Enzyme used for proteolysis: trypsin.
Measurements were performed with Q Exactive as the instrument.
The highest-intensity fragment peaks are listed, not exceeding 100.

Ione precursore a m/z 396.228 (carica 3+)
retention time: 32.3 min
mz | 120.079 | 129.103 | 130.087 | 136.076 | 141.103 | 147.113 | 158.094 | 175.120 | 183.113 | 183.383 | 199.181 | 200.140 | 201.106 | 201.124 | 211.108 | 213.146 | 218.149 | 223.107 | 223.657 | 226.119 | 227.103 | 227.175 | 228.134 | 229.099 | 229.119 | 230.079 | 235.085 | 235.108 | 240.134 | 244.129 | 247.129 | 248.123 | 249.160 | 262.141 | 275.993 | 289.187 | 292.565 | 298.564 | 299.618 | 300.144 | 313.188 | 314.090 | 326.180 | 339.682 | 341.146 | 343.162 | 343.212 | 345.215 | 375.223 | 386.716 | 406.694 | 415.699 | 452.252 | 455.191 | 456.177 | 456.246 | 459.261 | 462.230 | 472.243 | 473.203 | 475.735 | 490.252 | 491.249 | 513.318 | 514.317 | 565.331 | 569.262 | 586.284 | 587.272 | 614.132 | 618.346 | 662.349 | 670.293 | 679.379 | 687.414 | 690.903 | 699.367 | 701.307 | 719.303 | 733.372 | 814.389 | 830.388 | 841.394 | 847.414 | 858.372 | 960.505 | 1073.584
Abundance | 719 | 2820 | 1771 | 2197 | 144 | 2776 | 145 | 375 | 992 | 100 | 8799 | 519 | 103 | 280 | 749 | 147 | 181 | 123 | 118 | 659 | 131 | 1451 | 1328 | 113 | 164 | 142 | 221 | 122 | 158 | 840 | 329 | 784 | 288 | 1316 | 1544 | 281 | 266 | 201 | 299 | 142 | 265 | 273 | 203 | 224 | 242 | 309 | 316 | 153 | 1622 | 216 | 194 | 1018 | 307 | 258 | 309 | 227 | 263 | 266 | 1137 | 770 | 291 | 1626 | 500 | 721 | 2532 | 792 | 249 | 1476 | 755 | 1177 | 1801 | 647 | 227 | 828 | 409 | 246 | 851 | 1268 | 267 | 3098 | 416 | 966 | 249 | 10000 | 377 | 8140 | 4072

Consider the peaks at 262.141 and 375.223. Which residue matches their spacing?
The observed gap, 113.082, agrees with the residue mass of leucine or isoleucine (L/I), 113.084.

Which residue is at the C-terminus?
Lysine (K).

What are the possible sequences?
ILLNDKDIDK (99%)

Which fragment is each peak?
129.103 [y1-18], 130.087 [y1-17], 147.113 [y1], 199.181 [a2], 200.140 [internal LN-28], 201.124 [internal DI-28], 227.175 [b2], 228.134 [internal LN], 229.119 [internal DI], 230.079 [internal ND], 244.129 [y2-18], 262.141 [y2], 343.162 [internal LND], 375.223 [y3], 415.699 [y7-17(2+)], 456.246 [internal LLND], 472.243 [y4-18], 490.252 [y4], 618.346 [y5], 733.372 [y6], 830.388 [y7-17], 847.414 [y7], 960.505 [y8], 1073.584 [y9]

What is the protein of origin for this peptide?
Rhoptry protein ROP14 (PF3D7_0613300, C6KSX6), residues 12 to 21.